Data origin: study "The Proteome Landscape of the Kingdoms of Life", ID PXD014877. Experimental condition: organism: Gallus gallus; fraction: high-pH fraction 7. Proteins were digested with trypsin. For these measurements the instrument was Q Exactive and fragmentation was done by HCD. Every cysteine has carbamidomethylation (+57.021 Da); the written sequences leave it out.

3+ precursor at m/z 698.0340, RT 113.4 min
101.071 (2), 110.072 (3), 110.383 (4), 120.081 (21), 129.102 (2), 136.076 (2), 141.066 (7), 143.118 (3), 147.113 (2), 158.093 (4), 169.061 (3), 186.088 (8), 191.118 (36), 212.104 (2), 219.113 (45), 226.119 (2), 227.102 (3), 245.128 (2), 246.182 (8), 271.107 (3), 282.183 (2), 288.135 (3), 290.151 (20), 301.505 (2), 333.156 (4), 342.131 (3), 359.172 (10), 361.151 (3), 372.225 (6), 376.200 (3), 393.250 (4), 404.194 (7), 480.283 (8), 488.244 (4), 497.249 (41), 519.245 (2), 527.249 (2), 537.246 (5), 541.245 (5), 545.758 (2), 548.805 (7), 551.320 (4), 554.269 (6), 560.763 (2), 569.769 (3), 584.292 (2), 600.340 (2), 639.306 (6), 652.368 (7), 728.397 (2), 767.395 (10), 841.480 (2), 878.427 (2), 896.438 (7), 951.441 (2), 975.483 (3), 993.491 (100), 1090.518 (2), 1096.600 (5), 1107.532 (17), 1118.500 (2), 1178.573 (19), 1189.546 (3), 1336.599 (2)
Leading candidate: AVTHSEHFQTLLDAGLPQK (confidence 65%)
Peak assignments:
101.071 → Q immonium
110.072 → H immonium
120.081 → F immonium
129.102 → y1-H2O
143.118 → a2
147.113 → y1
372.225 → y3
519.245 → b9 2+
560.763 → b10-H2O 2+
569.769 → b10 2+
728.397 → y7
841.480 → y8